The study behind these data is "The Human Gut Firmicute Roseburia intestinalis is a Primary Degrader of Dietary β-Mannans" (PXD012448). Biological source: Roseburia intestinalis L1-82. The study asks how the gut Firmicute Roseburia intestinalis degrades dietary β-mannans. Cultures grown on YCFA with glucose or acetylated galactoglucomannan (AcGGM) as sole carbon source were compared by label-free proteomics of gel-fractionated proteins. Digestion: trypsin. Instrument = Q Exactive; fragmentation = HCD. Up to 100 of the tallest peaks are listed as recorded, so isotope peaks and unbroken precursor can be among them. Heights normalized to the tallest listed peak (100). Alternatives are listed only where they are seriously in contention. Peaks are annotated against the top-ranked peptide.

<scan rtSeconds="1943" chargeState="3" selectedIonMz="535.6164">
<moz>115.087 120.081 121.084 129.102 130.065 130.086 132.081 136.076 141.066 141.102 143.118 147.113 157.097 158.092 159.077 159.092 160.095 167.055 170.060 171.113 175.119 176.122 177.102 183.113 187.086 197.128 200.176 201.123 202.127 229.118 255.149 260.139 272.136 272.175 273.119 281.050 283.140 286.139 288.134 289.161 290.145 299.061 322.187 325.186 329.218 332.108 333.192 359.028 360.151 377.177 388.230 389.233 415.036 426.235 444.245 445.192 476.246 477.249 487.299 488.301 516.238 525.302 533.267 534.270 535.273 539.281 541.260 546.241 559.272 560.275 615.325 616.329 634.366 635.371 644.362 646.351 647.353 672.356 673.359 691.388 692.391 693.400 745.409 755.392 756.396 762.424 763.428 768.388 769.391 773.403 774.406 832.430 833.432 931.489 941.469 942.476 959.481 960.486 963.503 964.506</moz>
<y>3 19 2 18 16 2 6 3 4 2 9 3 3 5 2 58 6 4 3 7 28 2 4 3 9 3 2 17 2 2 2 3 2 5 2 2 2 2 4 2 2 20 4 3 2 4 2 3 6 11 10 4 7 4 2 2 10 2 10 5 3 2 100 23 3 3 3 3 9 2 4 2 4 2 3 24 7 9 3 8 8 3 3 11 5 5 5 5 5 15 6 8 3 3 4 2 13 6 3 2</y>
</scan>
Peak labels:
ion	m/z
int(GV-CO)	129.102
int(IG-CO)	143.118
int(GV)	157.097
y1-NH3	158.092
Imm-W	159.092
Imm-W isotope	160.095
int(IG)	171.113
y1	175.119
y1 isotope	176.122
int(VT-H2O)	183.113
a2	200.176
int(VT)	201.123
int(VT) isotope	202.127
int(DI)	229.118
int(TW-CO)	260.139
y2-H2O	272.136
y2-NH3	273.119
int(TW)	288.134
y2	290.145
b3	329.218
int(TDD)	332.108
y3-NH3	360.151
y3	377.177
b4-H2O	426.235
b4	444.245
int(TDDI)	445.192
y4	476.246
y4 isotope	477.249
y5-NH3	516.238
y5	533.267
y5 isotope	534.270
y5 2nd isotope	535.273
b5-H2O	541.260
b5	559.272
b5 isotope	560.275
a6	644.362
y6	646.351
y6 isotope	647.353
b6	672.356
b6 isotope	673.359
a7	745.409
b7-H2O	755.392
b7-H2O isotope	756.396
b7	773.403
b7 isotope	774.406
y7	832.430
y7 isotope	833.432
a8	931.489
b8-H2O	941.469
b8-H2O isotope	942.476
b8	959.481
b8 isotope	960.486
First choice: KVTDDITWIGVSDR
Confidence in the match: confident
PTMs: none
Formula: C70H113N19O24
Monoisotopic mass: 1603.8206 Da
Precursor mass error: +4.2 ppm
Explained intensity: 68%
Bonds covered: 11 of 13
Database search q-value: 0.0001
Neutral mass: 1603.827 Da
Order taken from the database: K1-T3
Apparently also in the isolation window: TPVQVNEAAGFVVNR/3 at m/z 534.29, with y2 289.161, y3 388.230, y4 487.299, b5 525.302, y5 634.366, y6 691.388, y7 762.424, b7 768.388